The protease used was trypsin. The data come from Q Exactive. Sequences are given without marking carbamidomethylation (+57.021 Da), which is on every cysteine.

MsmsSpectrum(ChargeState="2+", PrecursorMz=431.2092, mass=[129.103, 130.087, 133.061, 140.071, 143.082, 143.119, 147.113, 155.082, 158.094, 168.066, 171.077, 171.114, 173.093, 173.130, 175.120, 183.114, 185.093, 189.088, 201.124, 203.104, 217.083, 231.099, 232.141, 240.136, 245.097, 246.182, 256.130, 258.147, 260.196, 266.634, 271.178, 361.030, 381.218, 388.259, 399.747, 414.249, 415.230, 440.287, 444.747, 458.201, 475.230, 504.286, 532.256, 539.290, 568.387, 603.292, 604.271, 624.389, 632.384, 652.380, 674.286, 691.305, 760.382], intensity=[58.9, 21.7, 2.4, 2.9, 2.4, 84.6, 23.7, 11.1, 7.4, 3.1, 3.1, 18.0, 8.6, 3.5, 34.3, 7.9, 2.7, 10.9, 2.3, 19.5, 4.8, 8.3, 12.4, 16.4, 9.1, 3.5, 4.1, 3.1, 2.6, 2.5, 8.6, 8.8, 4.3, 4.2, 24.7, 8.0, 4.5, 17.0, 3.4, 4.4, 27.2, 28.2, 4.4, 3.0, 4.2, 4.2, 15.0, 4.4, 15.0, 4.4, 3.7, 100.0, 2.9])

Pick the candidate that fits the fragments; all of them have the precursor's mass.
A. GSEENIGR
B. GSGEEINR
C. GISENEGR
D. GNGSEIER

Candidate C, GISENEGR.

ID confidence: 98%
What each peak is: {"175.120": "y1", "232.141": "y2", "475.230": "y4", "604.271": "y5", "691.305": "y6", "171.114": "b2", "258.147": "b3", "158.094": "y1-NH3", "458.201": "y4-NH3", "674.286": "y6-NH3", "240.136": "b3-H2O", "143.119": "a2", "173.130": "IS-CO internal", "183.114": "IS-H2O internal", "189.088": "SE-CO internal", "201.124": "IS internal", "217.083": "SE internal"}